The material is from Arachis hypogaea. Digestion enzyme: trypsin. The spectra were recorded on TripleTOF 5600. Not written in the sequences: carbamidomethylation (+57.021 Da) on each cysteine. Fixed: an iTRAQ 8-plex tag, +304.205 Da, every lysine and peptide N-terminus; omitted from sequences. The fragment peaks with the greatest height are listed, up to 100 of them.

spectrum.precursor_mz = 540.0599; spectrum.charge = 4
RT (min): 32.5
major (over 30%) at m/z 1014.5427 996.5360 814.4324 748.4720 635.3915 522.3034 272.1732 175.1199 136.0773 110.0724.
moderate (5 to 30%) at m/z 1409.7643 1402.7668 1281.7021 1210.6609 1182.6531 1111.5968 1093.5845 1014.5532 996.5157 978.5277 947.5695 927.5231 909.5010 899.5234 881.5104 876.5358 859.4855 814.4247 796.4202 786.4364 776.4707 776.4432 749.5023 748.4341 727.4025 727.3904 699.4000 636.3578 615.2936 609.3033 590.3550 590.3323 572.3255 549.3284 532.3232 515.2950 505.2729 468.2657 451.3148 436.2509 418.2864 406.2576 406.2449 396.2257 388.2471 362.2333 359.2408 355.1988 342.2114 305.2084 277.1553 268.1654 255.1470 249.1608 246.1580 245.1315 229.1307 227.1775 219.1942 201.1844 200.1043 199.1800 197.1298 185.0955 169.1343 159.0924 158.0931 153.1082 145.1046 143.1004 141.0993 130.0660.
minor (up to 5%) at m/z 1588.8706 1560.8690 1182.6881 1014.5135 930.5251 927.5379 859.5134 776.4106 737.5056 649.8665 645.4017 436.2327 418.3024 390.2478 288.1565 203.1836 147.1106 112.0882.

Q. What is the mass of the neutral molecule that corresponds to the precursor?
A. Mass (neutral) 2156.210 Da, computed as (m/z − 1.00728) × 4.

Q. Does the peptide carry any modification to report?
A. No, none.

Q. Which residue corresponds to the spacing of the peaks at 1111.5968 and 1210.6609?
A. Difference 99.0641, in line with valine (V) (residue mass 99.0684).

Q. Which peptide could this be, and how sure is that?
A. TPSHSISPVAQLIYIAR
Reliability: confident, 99%
Runners-up: none found

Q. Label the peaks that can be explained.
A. y4 (522.3034); y5 (635.3915); b7-H2O (996.5360); y1 (175.1199); y6 (748.4720); b5 (814.4324); imm(H) (110.0724); imm(Y) (136.0773); internal-IY-CO (249.1608); b1 (406.2576); b5-H2O (796.4202); b9 (1210.6609); y3 (359.2408); internal-IY (277.1553); b4 (727.4025); b8 (1111.5968); y2-NH3 (229.1307); b10 (1281.7021); y1-NH3 (158.0931); b3-H2O (572.3255); internal-PV-CO (169.1343); internal-PV (197.1298); y2 (246.1580); b11 (1409.7643); a5 (786.4364); b6-H2O (909.5010); internal-AQ (200.1043); b4-H2O 2+ (355.1988); b7 (1014.5532); b6 (927.5231); internal-PVA (268.1654); b8-H2O (1093.5845); internal-LI-CO (199.1800); y3-NH3 (342.2114); internal-LI (227.1775); y7 (876.5358); b3 (590.3550); y8 (947.5695); y4-NH3 (505.2729); internal-PVAQ (396.2257); a6 (899.5234); internal-PSHSIS (609.3033); imm(R-NH3) (112.0882); y8-NH3 (930.5251); internal-SIS (288.1565); y7-NH3 (859.5134)

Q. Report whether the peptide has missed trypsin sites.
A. No missed cleavages.

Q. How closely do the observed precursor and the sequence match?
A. The m/z should be 540.0638 in theory, so the error is -7.2 ppm.

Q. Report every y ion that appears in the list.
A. y1, y2, y3, y4, y5, y6, y7 and y8.

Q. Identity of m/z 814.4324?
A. m/z 814.4324 = b5; the first 5 residues (TPSHS), charge 1+.